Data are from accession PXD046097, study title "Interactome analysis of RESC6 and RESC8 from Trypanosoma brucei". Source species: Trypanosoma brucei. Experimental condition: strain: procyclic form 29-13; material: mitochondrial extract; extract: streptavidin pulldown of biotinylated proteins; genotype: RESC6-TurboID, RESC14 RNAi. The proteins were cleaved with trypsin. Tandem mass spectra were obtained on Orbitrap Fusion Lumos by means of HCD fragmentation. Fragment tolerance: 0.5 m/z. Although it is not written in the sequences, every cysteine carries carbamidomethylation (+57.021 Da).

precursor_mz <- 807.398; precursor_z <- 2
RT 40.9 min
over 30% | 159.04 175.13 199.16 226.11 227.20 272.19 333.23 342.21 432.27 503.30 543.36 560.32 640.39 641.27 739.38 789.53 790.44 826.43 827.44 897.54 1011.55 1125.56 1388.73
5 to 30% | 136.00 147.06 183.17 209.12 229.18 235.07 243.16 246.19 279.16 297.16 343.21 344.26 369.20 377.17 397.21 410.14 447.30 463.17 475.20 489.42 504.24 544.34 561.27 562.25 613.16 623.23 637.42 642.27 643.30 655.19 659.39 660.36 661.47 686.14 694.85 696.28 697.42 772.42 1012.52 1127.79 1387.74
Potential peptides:
  LLDFNNASVHACPR (99%)
Mods: only the fixed ones | Elemental formula: C69H108N22O21S | Intensity explained: 43% | Source protein: ATP-dependent DNA helicase PIF5 (PIF5, Q580X6) | Location: 874-887 | Organism: Trypanosoma brucei | Residues the ladder does not order: none
Peak assignments: 175.13 is y1 | 199.16 is a2 | 209.12 is b2-18 | 227.20 is b2 | 272.19 is y2 | 342.21 is b3 | 432.27 is y3 | 489.42 is b4 | 503.30 is y4 | 504.24 is y4 13C | 623.23 is y5-17 | 640.39 is y5 | 641.27 is y5 13C | 739.38 is y6 | 826.43 is y7 | 827.44 is y7 13C | 897.54 is y8 | 1011.55 is y9 | 1012.52 is y9 13C | 1125.56 is y10 | 1387.74 is y12